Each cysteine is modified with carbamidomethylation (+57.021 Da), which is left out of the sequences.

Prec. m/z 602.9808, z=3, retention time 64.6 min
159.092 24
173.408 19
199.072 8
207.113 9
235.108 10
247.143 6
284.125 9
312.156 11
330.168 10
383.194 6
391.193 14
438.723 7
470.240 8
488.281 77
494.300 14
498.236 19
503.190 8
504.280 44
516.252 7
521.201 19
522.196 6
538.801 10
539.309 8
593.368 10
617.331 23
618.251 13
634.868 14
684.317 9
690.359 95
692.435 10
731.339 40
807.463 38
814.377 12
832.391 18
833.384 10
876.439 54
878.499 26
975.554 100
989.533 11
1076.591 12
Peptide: FSNGDPLTPADVVFSLK
How sure: 99%
Modifications: none
Molecular formula: C83H127N19O26
Intensity explained: 54%
Backbone bonds with an ion: 10 of 16
Source protein: Heme-binding protein A (hbpA, A0A0D8FTQ9)
Neutral mass: 1805.921 Da
Peak assignments: 207.113: a2; 235.108: b2; 247.143: int VF; 284.125: int PAD; 383.194: int GDPL; 488.281: y9++; 494.300: y4; 503.190: b5-H2O; 521.201: b5; 538.801: y10++; 593.368: y5; 618.251: b6; 634.868: y12-H2O++; 692.435: y6; 731.339: b7; 807.463: y7; 814.377: b8-H2O; 832.391: b8; 878.499: y8; 975.554: y9; 1076.591: y10
Likely co-fragmented peptide: ESLWWLTDR, 2+, precursor 603.30. Ions: 330.168: b3; 391.193: y3; 504.280: y4; 690.359: y5; 876.439: y6

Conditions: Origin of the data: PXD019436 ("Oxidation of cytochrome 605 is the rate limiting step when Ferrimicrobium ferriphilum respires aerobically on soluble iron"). Source species: Ferrimicrobium acidiphilum DSM 19497. Sample conditions: strain: DSM 19497; material: cells. Peptides were generated by digestion with trypsin. Mass spectrometer: Orbitrap Fusion. Fragmentation method: HCD.